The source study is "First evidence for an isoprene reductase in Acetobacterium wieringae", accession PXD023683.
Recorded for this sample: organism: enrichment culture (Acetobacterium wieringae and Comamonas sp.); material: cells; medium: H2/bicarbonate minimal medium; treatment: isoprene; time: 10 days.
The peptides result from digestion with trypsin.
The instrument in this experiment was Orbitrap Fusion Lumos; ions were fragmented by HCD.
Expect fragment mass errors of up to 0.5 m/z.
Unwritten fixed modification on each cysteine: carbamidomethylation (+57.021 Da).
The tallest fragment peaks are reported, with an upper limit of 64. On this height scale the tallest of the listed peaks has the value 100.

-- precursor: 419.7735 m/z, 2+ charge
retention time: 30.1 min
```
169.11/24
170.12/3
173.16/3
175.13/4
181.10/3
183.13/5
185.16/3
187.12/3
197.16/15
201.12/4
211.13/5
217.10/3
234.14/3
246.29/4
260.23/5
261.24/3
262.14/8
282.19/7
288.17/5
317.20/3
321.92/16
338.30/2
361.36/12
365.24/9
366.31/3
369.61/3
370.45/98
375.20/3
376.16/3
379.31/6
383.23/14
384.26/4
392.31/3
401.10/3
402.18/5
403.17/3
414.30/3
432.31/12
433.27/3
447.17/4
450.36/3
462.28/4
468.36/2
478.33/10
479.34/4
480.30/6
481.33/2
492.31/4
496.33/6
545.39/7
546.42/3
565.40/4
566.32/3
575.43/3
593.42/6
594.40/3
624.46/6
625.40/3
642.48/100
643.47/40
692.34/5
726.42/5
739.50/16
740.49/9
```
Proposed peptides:
1. VPPIATIK 99%
Mods: none
Formula: C40H71N9O10
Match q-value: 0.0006
Observed mass: 837.532 Da
Fragment annotation: 260.23 y2, 361.36 y3, 432.31 y4, 545.39 y5, 642.48 y6, 321.92 y6 2+, 739.50 y7, 370.45 y7 2+, 197.16 b2, 478.33 b5, 414.30 y4-H2O, 624.46 y6-H2O, 169.11 a2, 433.27 y4 13C, 479.34 b5 13C, 546.42 y5 13C, 643.47 y6 13C, 740.49 y7 13C